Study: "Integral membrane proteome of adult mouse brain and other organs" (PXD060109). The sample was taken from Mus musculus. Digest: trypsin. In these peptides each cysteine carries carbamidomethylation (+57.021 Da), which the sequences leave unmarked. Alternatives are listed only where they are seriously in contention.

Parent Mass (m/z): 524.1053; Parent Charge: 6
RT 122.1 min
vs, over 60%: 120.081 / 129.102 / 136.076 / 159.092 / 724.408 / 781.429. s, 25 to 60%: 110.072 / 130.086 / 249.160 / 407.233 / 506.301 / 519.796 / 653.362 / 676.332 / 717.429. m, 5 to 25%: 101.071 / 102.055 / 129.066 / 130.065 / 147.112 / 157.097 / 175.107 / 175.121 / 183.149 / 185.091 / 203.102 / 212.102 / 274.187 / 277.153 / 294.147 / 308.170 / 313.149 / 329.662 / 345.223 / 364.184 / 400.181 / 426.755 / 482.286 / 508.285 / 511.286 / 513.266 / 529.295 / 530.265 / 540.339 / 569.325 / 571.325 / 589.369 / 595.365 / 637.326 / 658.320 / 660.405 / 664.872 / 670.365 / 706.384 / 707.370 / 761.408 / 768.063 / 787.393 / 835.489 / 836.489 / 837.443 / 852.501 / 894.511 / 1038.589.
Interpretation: TTGLHVTEYEDNLKQSWVWKELHAVR
Assignment confidence: highly likely
Not ruled out: none
Modifications: none
Molecular formula: C142H215N39O42
Error: -0.2 ppm
Share of listed intensity explained: 44%
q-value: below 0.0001
Protein's organism: Mus musculus
Neutral mass: 3138.588 Da
Assignments: 101.071 imm(Q); 102.055 imm(E); 110.072 imm(H); 136.076 imm(Y); 159.092 imm(W); 175.107 a2; 175.121 y1; 185.091 b2-H2O; 203.102 b2; 274.187 y2; 308.170 int(GLH); 345.223 y3; 426.755 y7^2; 482.286 y4; 508.285 int(KELH); 511.286 y8-NH3^2; 519.796 y8^2; 569.325 y9^2; 595.365 y5; 653.362 y10-H2O^2; 670.365 y16^3; 724.408 y6; 761.408 y12-NH3^2; 852.501 y7; 1038.589 y8